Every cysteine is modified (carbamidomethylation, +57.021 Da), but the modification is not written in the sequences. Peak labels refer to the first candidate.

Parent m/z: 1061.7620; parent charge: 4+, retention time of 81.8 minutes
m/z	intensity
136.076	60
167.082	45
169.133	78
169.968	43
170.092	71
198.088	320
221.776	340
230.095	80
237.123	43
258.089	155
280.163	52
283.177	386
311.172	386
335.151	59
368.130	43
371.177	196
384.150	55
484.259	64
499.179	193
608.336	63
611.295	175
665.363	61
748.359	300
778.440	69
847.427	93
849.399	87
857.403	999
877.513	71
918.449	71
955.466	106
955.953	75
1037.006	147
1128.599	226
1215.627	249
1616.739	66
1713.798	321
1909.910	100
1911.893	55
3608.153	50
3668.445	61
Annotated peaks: immonium Y (136.076); internal PC-CO (230.095); internal PC (258.089); y2 (335.151); internal PCL (371.177); internal PGND (384.150); internal PCLI (484.259); internal PGNDD (499.179); y4 (611.295); y5 (748.359); y6 (847.427); y15++ (857.403); y7 (918.449); y17++ (955.466); y18++ (1037.006); y9 (1128.599); y10 (1215.627); y14 (1616.739); y15 (1713.798); y17 (1909.910)
Interpretation: [Acetyl]-M[Oxidation]NIPTVGIVDTNCNPCLITYPVPGNDDSPLAVHLYCR - 90%
Modified residues: acetylation on the N-terminus and oxidation on M1
Elemental formula: C183H287N49O59S4
Theoretical neutral mass: 4242.9847 Da
Share of listed intensity explained: 61%
Cleavages seen: 11 of 36
From protein: Small ribosomal subunit protein uS2m (MRPS2, Q9Y399)
Observed mass: 4243.019 Da

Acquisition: Source species: Homo sapiens. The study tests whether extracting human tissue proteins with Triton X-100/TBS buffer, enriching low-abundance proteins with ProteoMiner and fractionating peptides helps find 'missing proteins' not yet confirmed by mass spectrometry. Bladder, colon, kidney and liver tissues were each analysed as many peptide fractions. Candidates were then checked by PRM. Sample details: material: liver tissue; method: LC-MS/MS, Q Exactive HF. Cleaved with trypsin. The technique used to fragment the peptides was HCD.